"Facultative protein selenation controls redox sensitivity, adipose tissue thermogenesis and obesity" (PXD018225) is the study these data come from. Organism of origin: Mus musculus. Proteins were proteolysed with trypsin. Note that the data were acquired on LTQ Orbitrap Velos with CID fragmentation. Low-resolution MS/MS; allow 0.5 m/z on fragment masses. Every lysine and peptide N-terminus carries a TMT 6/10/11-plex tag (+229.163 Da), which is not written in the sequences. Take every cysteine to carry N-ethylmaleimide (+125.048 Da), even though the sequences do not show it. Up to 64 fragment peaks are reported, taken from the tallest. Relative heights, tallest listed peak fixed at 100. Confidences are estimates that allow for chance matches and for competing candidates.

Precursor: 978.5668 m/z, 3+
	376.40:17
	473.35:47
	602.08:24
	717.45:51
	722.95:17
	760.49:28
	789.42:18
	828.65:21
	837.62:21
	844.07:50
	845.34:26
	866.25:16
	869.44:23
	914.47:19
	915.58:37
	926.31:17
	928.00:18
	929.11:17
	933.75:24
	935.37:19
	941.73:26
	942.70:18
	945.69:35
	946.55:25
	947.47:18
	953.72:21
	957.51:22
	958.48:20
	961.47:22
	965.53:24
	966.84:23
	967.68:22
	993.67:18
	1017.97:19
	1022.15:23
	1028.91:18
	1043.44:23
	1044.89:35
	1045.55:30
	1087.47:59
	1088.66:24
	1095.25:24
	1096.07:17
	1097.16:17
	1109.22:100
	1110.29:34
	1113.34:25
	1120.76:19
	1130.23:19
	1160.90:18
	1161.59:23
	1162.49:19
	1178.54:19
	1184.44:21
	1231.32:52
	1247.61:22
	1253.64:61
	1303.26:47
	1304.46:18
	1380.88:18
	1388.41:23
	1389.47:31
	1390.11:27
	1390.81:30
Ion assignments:
376.40 → y1 +K
473.35 → y2 +P
717.45 → y4 +PF
845.34 → y5 +Q
602.08 → y6++ +K
722.95 → y8++ +LE
844.07 → y10++ +IE
965.53 → y12++ +QD
1087.47 → y14++ +PF
1161.59 → y15++ +F
1253.64 → y17++ +GQ
1303.26 → y18++ +V
869.44 → y18+++
760.49 → b5
1247.61 → b9
1044.89 → b14++
1109.22 → b15++ +Q
1231.32 → b17++ +PF
Possible sequences:
- VVGQFPFQDIELEKQPFPK [0.99]
Molecular formula: C131[13C]12H220N27[15N]3O35
Intensity explained: 41%
Organism: Mus musculus
Neutral mass: 2932.679 Da